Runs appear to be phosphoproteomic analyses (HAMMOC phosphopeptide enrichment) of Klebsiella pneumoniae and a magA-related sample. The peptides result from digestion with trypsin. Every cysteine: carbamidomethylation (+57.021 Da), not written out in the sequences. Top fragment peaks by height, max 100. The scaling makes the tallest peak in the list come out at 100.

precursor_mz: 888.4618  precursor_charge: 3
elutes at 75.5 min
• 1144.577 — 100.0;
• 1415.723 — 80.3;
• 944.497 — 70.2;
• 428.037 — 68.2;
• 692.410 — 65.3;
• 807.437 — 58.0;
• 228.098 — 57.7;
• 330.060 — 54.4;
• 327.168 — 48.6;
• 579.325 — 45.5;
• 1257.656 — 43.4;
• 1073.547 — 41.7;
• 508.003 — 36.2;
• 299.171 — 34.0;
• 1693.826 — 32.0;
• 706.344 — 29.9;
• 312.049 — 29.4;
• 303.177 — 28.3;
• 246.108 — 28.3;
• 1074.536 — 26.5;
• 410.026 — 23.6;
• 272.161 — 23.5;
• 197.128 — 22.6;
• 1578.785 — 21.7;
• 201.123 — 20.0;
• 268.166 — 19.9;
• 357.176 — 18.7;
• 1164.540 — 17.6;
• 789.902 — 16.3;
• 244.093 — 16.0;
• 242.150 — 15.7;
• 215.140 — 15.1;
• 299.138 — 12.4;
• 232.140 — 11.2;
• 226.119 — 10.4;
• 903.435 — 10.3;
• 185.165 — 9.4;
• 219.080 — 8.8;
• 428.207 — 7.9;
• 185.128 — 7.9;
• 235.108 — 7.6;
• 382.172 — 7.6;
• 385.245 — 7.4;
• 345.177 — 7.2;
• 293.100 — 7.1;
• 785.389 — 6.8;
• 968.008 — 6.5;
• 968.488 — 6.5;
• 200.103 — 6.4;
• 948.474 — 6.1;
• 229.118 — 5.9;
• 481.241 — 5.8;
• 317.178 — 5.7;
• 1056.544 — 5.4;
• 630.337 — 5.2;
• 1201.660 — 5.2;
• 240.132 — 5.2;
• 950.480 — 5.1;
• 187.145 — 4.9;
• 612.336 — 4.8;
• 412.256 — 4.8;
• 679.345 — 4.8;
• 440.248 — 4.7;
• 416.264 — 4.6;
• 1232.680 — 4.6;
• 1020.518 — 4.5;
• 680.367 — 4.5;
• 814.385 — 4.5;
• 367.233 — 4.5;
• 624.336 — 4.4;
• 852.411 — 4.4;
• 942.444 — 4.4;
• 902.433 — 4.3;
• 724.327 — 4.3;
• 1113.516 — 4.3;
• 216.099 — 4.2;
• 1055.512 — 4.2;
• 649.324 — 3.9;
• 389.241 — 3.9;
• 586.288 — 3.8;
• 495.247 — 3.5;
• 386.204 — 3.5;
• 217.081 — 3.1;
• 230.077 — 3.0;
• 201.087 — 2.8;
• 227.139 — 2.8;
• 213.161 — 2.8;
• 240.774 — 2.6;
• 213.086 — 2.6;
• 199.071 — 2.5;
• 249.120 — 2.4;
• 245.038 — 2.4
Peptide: SGTVLTAVLQDYGTLAEHDIYIAGR
P(correct): 0.99
Modifications: none | Formula: C118H187N31O39 | Calculated mass: 2662.3602 Da | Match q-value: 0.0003 | Precursor neutral mass: 2662.364 Da | Order taken from the database: S1-T3, L5-Q10, G13-T14, G24-R25
Fragment matches: 1144.577 [y10+]; 1415.723 [y13+]; 944.497 [y8+]; 692.410 [y6+]; 807.437 [y7+]; 228.098 [b3-H2O+]; 327.168 [b4-H2O+]; 579.325 [y5+]; 1257.656 [y11+]; 1073.547 [y9+]; 1693.826 [y15+]; 303.177 [y3+]; 246.108 [b3+]; 272.161 [int. TAV]; 197.128 [int. LT-H2O]; 1578.785 [y14+]; 201.123 [int. TV]; 357.176 [int. LQD]; 789.902 [y14++]; 244.093 [int. QD]; 242.150 [int. LQ]; 215.140 [int. LT]; 232.140 [y2+]; 185.165 [int. VL-CO]; 185.128 [int. LA]; 385.245 [int. VLTA]; 345.177 [b4+]; 229.118 [int. DI]; 187.145 [int. LT-CO]; 612.336 [b7-H2O+]; 412.256 [int. AVLQ]; 440.248 [b5-H2O+]; 416.264 [y4+]; 902.433 [y16-H2O++]; 216.099 [int. QD-CO]; 201.087 [int. AE]; 213.161 [int. VL]